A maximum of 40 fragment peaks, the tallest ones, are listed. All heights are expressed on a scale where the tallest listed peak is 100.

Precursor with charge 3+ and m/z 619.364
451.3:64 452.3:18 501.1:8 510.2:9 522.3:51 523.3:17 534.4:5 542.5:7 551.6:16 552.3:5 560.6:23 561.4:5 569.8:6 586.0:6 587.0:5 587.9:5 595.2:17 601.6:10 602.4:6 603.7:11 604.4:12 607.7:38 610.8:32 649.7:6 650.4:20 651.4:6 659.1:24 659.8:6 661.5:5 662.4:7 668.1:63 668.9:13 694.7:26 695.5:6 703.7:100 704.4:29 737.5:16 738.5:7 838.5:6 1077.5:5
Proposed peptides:
1) K(+304.21)TPSQATTSQAK(+304.21) (good, 85%)
2) (+304.21)-KTPSQATTSQAK(+304.21) (speculative, 10%)
Same sequence; the site is what is uncertain.
Mods: a TMTpro tag on K1 and a TMTpro tag on K12; Formula: C67[13C]14H140N18[15N]4O26; Theoretical neutral mass: 1855.0660 Da; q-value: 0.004; Species: Rattus norvegicus; Neutral mass: 1855.070 Da
Labelled peaks, assuming the first:
* 703.7 = b_11^2
* 451.3 = y_1
* 668.1 = b_10^2
* 522.3 = y_2
* 659.1 = b_10-H2O^2
* 560.6 = b_8^2
* 650.4 = y_3
* 452.3 = y_1 M+1
* 523.3 = y_2 M+1
* 551.6 = b_8-H2O^2
* 737.5 = y_4
* 603.7 = b_9^2
* 510.2 = b_7^2
* 738.5 = y_4 M+1
* 569.8 = y_8^2
* 838.5 = y_5
* 651.4 = y_3 M+1
* 534.4 = b_2

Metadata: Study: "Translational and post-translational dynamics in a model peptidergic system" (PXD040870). This one is from Rattus norvegicus. Cleaved with trypsin. Fragmentation by CID; spectra measured on Orbitrap Fusion Lumos. Expect fragment mass errors of up to 0.5 m/z.